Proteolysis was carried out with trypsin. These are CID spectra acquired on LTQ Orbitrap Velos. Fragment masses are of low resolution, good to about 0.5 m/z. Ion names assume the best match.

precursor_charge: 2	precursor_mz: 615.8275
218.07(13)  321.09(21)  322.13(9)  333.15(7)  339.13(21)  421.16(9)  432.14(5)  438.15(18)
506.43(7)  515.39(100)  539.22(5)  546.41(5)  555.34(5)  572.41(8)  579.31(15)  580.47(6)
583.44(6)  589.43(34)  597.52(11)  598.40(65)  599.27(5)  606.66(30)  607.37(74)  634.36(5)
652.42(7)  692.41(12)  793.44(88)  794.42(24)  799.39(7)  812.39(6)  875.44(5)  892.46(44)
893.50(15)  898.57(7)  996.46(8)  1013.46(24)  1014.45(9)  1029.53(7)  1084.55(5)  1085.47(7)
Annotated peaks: 218.07 (y2), 333.15 (y3), 432.14 (y4), 579.31 (y5), 692.41 (y6), 793.44 (y7), 892.46 (y8), 1029.53 (y9), 515.39 (y9^2+), 572.41 (y10^2+), 339.13 (b3), 438.15 (b4), 539.22 (b5), 652.42 (b6), 799.39 (b7), 898.57 (b8), 1013.46 (b9), 1084.55 (b10), 875.44 (y8-NH3), 506.43 (y9-H2O^2+), 321.09 (b3-H2O), 421.16 (b4-NH3), 634.36 (b6-H2O), 996.46 (b9-NH3), 606.66 (prec-H2O^2+), 580.47 (y5 isotope), 794.42 (y7 isotope), 893.50 (y8 isotope), 1014.45 (b9 isotope)
Plausible peptides:
* SNHVTLFVDAK	99%
Theoretical neutral mass: 1229.6404 Da
Precursor mass error: +0.0 ppm
Backbone bonds with an ion: 10 of 10
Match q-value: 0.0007
Observed mass: 1229.640 Da
Order not fixed by the main ion series: none